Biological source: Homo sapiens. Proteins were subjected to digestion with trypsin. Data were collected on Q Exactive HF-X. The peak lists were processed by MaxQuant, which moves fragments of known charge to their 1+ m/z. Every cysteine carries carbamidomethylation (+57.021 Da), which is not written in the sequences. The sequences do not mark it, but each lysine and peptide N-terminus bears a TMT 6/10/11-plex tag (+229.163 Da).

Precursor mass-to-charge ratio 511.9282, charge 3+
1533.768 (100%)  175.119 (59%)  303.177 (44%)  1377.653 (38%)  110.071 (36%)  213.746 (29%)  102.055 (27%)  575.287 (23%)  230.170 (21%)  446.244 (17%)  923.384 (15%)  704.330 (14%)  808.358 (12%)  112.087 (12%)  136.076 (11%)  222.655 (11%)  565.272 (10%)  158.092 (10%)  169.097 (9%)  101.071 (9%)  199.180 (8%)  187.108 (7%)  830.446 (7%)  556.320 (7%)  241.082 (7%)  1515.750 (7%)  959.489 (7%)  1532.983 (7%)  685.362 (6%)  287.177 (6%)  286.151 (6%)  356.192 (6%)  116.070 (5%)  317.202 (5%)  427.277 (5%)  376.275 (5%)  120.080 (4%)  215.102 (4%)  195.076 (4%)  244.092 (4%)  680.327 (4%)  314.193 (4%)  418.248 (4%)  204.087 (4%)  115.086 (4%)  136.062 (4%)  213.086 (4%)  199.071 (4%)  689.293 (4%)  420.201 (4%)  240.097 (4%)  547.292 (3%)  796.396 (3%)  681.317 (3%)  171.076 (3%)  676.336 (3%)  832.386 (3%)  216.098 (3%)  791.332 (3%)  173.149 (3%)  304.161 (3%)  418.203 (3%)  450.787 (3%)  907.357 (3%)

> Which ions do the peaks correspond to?
y1+ +R 175.119, y3++ +LR 222.655, y4++ +E 287.177, y6+ +QE 830.446, y7+ +E 959.489, b1+ +S 317.202, b2+ +E 446.244, b3+ +E 575.287, b4+ +E 704.330, b5+ +Q 832.386, b9++ 680.327, y1-NH3+ 158.092, y2-NH3+ 314.193, y3-NH3+ 427.277, y4-NH3+ 556.320, y5-NH3+ 685.362, a2+ 418.248, a3+ 547.292, a4+ 676.336, precursor+ 1533.768, immonium Q 101.071, immonium E 102.055, immonium R-NH3 112.087, tag ion 230.170

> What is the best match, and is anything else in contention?
1) SEEEQEELRR, probability 99%

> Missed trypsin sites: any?
1 in total, after R9.

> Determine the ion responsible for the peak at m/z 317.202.
mz=317.202; ion=b1+; description=the first residue (S), charge 1+

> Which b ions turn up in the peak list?
b1, b2, b3, b4, b5 and b9.